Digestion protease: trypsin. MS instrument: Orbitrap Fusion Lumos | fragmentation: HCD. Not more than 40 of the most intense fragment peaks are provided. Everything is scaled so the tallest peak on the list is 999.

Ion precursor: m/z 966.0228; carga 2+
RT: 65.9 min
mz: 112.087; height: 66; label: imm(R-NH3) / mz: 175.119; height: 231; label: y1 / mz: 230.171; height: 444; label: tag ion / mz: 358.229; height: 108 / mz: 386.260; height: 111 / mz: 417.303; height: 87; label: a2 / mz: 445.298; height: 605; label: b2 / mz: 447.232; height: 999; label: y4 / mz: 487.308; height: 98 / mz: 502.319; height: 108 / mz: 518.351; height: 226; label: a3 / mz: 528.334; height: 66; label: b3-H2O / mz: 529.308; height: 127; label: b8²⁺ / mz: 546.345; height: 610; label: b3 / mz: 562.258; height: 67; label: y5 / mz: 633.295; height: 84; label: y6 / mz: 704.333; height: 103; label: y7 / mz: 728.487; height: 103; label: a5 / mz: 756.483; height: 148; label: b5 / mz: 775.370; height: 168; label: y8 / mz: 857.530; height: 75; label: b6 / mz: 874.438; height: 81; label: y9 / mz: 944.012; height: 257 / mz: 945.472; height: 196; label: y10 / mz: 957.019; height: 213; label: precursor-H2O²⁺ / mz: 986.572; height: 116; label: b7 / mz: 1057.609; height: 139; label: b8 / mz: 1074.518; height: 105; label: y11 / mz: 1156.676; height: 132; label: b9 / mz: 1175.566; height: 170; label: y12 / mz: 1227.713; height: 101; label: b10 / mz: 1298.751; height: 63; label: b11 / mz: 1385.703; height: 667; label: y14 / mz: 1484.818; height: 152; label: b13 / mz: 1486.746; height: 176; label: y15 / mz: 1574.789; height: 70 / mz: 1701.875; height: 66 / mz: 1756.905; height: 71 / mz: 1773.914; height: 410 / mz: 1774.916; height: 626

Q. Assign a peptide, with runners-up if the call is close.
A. SK[+229.1629]TPLTEAVAAADSQGR
How sure: 99%

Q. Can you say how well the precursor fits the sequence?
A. The calculated value is m/z 966.0234, and the resulting error is -0.6 ppm.

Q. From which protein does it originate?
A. C-phycocyanin alpha subunit (cpcA1, P13530), residues 2 to 18 (other genes whose proteins hold it: 1).

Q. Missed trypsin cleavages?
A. 1 found, after K2.